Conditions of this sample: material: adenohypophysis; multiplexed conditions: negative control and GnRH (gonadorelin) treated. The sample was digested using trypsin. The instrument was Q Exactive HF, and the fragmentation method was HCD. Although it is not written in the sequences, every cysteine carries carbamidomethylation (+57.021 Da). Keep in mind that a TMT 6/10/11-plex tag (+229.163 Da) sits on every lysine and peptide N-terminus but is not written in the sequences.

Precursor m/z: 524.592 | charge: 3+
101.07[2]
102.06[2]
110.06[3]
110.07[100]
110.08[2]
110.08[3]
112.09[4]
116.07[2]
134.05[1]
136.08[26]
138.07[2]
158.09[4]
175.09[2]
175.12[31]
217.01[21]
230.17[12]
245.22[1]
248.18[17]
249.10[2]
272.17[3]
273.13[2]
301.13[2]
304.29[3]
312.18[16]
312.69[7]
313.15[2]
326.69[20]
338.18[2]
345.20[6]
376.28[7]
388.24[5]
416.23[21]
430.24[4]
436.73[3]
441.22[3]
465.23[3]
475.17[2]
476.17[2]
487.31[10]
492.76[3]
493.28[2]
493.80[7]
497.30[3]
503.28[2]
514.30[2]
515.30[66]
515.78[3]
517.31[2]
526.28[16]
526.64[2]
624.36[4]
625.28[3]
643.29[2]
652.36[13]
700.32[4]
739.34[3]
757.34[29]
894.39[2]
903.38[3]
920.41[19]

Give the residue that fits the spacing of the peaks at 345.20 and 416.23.
Difference 71.03, in line with alanine (A) (residue mass 71.04).

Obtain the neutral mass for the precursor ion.
Neutral mass: 1570.754 Da; formula: (m/z − 1.00728) × 3.

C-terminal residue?
The residue is arginine (R).

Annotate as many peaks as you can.
102.06 (imm(E)); 110.07 (imm(H)); 112.09 (imm(R-NH3)); 136.08 (imm(Y)); 158.09 (y1-NH3+); 175.12 (y1+); 230.17 (cleaved tag); 273.13 (internal HY-CO); 301.13 (internal HY); 312.18 (y2+); 313.15 (y4-H2O++); 326.69 (b4++); 345.20 (b1+); 388.24 (a2+); 416.23 (b2+); 436.73 (b6++); 441.22 (y3+); 487.31 (a3+); 515.30 (b3+); 643.29 (y4+); 652.36 (b4+); 700.32 (y5+); 757.34 (y6+); 903.38 (y7-NH3+); 920.41 (y7+)

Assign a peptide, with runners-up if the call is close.
DAVHYGGW[+15.9949]EHR
Confidence in the match: 90%
Alternatives: none close

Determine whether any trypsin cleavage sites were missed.
No.

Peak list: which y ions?
y1, y2, y3, y4, y5, y6 and y7.